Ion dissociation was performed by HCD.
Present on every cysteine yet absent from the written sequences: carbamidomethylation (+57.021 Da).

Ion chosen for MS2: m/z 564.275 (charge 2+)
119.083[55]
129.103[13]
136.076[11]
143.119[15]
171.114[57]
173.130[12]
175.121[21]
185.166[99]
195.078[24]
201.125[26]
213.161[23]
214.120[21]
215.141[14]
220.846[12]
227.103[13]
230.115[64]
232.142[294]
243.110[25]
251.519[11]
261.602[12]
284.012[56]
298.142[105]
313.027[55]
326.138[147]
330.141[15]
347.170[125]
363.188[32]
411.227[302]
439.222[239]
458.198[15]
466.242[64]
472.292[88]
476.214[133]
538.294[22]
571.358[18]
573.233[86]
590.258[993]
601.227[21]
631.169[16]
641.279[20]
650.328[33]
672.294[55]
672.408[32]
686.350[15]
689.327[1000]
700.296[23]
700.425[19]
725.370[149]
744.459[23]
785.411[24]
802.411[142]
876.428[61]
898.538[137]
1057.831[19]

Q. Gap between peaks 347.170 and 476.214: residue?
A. It works out to 129.044, which fits glutamate (E) (residue mass 129.043).

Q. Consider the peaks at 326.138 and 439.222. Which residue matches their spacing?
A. The gap comes to 113.084. The residue that fits is leucine or isoleucine (L/I), residue mass 113.084.

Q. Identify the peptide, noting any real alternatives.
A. [Gln->pyro-Glu]-QDVIVNEDGR, probability 99%

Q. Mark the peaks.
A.
y1	175.12
int. VI-28	185.17
int. VI	213.16
int. VN	214.12
y2	232.14
a3	298.14
b3	326.14
y3-17	330.14
y3	347.17
a4	411.23
b4	439.22
y4	476.21
b5	538.29
y5-17	573.23
y5	590.26
y6-17	672.29
y6	689.33
y7	802.41

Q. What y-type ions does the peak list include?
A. y1, y2, y3, y4, y5, y6 and y7.